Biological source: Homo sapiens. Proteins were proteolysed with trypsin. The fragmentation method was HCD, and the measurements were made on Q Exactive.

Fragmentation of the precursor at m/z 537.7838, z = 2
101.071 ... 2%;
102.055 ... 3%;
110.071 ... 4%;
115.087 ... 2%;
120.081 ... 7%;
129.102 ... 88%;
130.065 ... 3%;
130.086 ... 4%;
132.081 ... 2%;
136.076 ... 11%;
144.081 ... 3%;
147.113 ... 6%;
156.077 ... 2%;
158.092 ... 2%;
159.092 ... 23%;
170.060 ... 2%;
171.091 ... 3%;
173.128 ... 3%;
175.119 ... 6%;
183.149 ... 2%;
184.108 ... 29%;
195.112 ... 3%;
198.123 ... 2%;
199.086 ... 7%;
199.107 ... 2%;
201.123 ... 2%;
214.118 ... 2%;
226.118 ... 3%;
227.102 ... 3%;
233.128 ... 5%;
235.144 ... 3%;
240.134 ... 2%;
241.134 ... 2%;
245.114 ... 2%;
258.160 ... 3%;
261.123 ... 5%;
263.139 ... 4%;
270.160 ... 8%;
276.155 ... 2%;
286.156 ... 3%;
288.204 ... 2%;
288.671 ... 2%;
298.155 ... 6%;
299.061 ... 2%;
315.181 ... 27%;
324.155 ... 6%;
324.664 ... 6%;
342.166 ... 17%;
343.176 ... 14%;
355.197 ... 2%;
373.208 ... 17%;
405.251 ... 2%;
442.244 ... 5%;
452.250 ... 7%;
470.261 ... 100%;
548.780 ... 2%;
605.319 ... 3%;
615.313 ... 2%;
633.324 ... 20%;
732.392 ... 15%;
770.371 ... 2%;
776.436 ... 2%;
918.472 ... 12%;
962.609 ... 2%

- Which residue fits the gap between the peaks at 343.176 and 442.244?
  Gap: 99.068 | Match: valine (V) | Residue mass: 99.068

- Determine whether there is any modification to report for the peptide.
  The answer is yes: carbamidomethylation on the N-terminus.

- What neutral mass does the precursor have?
  A neutral mass of 1073.553 Da follows from (m/z − 1.00728) × 2.

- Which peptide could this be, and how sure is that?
  [Carbamidomethyl]-VWVYPPEK
Reliability: probable

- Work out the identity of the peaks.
  470.261 [y4], 129.102 [a1], 315.181 [a2], 159.092 [imm(W)], 633.324 [y5], 373.208 [y3], 732.392 [y6], 343.176 [b2], 918.472 [y7], 136.076 [imm(Y)], 452.250 [y4-H2O], 147.113 [y1], 324.155 [int(PPE)], 233.128 [int(YP-CO)], 261.123 [int(YP)], 442.244 [b3], 130.086 [y1-NH3], 263.139 [int(VY)], 258.160 [int(WV-CO)], 235.144 [int(VY-CO)], 286.156 [int(WV)], 227.102 [int(PE)], 102.055 [imm(E)], 195.112 [int(PP)], 615.313 [y5-H2O], 276.155 [y2], 355.197 [y3-H2O], 199.107 [int(PE-CO)]